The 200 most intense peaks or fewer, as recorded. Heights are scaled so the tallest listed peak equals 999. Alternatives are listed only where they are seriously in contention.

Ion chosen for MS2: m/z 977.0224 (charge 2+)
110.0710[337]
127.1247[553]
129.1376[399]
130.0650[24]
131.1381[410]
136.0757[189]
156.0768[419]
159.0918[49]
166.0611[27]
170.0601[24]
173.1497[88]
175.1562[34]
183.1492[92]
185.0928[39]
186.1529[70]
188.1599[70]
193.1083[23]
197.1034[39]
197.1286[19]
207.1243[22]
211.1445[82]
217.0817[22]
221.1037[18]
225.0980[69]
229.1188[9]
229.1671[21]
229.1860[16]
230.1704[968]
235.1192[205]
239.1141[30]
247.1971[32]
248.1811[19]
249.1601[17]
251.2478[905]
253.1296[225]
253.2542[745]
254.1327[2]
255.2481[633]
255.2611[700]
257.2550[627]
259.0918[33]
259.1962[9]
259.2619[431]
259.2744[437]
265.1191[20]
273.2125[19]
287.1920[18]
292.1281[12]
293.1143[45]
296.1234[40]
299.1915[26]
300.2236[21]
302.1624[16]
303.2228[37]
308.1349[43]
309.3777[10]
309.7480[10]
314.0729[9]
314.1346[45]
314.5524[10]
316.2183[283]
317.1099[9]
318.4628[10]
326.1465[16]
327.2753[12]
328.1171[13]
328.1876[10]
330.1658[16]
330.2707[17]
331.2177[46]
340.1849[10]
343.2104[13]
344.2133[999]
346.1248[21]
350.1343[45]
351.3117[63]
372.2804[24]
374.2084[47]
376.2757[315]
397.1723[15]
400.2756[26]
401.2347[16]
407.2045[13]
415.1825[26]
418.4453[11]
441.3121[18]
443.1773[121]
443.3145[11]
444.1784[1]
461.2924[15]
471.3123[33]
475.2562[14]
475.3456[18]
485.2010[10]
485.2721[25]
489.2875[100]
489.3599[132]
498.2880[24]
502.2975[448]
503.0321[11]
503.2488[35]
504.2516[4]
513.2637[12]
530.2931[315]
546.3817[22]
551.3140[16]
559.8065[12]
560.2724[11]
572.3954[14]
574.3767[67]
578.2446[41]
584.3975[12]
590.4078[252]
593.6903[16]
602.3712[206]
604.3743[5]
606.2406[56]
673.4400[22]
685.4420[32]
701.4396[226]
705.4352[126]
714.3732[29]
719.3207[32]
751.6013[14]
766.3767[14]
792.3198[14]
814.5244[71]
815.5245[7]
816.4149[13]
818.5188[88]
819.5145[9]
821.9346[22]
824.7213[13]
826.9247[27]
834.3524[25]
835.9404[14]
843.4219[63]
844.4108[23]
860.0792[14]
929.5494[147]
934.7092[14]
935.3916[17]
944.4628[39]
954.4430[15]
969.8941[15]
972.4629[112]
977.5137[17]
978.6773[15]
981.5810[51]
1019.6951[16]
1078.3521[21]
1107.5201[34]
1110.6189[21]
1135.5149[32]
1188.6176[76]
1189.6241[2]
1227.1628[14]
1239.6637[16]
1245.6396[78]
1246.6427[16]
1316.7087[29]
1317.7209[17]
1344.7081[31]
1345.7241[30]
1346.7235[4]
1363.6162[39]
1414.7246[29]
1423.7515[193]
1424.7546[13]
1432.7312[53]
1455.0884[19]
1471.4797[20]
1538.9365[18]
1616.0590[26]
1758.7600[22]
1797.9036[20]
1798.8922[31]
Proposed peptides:
#1 (tmt)-NWPSEEYLDTLK(tmt) (prob. 0.99)
Monoisotopic mass: 1952.0297 Da | Error: +0.3 ppm | Bonds covered: 10 of 11 | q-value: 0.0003 | Organism: Mytilus galloprovincialis | Observed mass: 1952.030 Da | Order taken from the database: P3-S4
Labelled peaks:
reporter: 127.1247
reporter: 129.1376
reporter: 131.1381
immonium Y: 136.0757
immonium W: 159.0918
cleaved tag: 230.1704
int PSE-H2O: 296.1234
int PSE: 314.1346
a1: 316.2183
int LDT: 330.1658
b1: 344.2133
int SEE: 346.1248
y1: 376.2757
int PSEE: 443.1773
int PSEE isotope: 444.1784
y2: 489.3599
a2: 502.2975
b2-NH3: 513.2637
b2: 530.2931
y3-H2O: 572.3954
y3: 590.4078
int PSEEY: 606.2406
y4: 705.4352
b4: 714.3732
int PSEEYL: 719.3207
y5: 818.5188
b5: 843.4219
a6: 944.4628
b6-H2O: 954.4430
b6: 972.4629
y6: 981.5810
y7: 1110.6189
y8: 1239.6637
y10: 1423.7515
y10 isotope: 1424.7546

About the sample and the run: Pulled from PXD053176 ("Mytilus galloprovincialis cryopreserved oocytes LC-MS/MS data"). Species: Mytilus galloprovincialis. Protein cleavage by trypsin. Note that the instrument was LTQ Orbitrap Elite.